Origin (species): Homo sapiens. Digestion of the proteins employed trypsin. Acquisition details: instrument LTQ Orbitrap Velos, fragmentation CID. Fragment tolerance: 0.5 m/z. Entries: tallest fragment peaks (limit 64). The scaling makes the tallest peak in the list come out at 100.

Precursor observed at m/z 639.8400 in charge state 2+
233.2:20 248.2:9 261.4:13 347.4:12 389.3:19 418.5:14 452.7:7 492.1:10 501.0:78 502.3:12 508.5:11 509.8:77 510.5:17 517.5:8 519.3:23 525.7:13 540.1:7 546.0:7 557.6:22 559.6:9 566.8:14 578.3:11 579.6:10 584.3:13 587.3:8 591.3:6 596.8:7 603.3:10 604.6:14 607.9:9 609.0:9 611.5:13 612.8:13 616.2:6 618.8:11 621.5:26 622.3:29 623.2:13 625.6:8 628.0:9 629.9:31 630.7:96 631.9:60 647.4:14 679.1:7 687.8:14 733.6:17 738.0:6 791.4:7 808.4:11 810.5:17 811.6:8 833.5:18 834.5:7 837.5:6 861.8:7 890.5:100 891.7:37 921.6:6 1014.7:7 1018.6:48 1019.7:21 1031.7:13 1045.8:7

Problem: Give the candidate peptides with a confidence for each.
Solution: {"FLQGWQTAVTK": "very strong"}

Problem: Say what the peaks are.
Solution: y8 = 890.5, p-H2O++ = 630.7, y9-H2O++ = 501.0, y9++ = 509.8, y9 = 1018.6, y8 M+1 = 891.7, y5 = 519.3, y9 M+1 = 1019.7, a2 = 233.2, b3 = 389.3, y7 = 833.5, y6 = 647.4, b2 = 261.4, b9 = 1031.7, y3 = 347.4, y2 = 248.2, y7 M+1 = 834.5

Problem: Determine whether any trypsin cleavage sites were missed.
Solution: None present.

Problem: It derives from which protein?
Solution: Sentrin-specific protease 5 (SENP5, Q96HI0), residues 692 to 702.

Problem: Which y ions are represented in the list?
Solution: y2, y3, y5, y6, y7, y8 and y9.